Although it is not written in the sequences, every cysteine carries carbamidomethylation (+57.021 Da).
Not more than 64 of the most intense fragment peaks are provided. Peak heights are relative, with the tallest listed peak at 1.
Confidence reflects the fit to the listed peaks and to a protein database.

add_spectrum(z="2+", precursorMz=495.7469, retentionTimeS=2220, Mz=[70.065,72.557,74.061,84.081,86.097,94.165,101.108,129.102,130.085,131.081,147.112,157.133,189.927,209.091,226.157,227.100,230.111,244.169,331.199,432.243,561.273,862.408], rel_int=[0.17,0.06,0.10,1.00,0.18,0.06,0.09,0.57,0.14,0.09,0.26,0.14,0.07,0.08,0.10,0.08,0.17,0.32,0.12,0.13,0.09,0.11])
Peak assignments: 70.065: immonium P, 74.061: immonium T, 84.081: immonium K-NH3, 101.108: a1+, 129.102: y1-H2O+, 130.085: y1-NH3+, 147.112: y1+, 226.157: y2-H2O+, 227.100: b2-NH3+, 244.169: y2+, 331.199: y3+, 432.243: y4+, 862.408: y7+
Candidate: KDWETSPK - 99%
Elemental formula: C44H67N11O15
Precursor error: -2.6 ppm
Bonds covered: 5 of 7
Protein match: Lipoprotein (SPD_0151, A0A0H2ZPC6)
Protein's organism: Streptococcus pneumoniae
Order taken from the database: D2-E4

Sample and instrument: The study covers Streptococcus pneumoniae TIGR4 and Streptococcus pneumoniae D39. Filtered lysates separated on Superdex 75 SEC; fractions 4-5 concentrated (10 kDa cutoff), run on 12% SDS-PAGE, Coomassie-stained bands excised and trypsin-digested; LC-MS/MS on Q Exactive HF. Digestion of the proteins employed trypsin. The mass spectrometer was Q Exactive HF.